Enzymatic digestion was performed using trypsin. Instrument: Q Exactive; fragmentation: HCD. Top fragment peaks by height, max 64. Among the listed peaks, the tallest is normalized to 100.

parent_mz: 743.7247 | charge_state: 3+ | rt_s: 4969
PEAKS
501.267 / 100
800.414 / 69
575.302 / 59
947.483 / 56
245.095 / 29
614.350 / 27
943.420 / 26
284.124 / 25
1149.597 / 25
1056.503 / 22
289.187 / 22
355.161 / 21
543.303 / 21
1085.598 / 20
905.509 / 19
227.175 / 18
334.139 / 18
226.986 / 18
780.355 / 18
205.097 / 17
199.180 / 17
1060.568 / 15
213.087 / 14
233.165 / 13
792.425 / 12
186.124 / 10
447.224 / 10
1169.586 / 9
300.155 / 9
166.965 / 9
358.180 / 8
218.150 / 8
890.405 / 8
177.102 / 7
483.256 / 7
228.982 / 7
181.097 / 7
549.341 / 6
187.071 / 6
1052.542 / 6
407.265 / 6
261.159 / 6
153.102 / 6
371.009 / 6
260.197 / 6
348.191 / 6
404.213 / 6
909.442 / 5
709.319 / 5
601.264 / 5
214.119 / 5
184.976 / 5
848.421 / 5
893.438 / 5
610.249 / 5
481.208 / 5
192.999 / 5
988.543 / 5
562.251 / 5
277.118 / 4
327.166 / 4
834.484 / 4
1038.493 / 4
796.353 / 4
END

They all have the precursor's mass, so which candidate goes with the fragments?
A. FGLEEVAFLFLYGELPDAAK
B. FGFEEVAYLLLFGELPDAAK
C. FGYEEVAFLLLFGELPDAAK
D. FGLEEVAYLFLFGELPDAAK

B (FGFEEVAYLLLFGELPDAAK). The b and y ion matches total 9 for A, 16 for B, 13 for C and 12 for D.

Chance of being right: 99%
Fragment assignments: a2 (177.102), internal GE (187.071), internal LL-CO (199.180), b2 (205.097), internal PD (213.087), y2 (218.150), internal LL (227.175), internal LF-CO (233.165), internal LF (261.159), internal FE (277.118), internal PDA (284.124), y3 (289.187), internal EVA (300.155), internal GFE (334.139), internal AYL (348.191), internal PDAA (355.161), y4 (404.213), internal LFGE (447.224), b4 (481.208), y5-H2O (483.256), y5 (501.267), b5 (610.249), y6 (614.350), b6 (709.319), b7 (780.355), y8 (800.414), b8 (943.420), y9 (947.483), b9-H2O (1038.493), b9 (1056.503), y10 (1060.568), b10 (1169.586)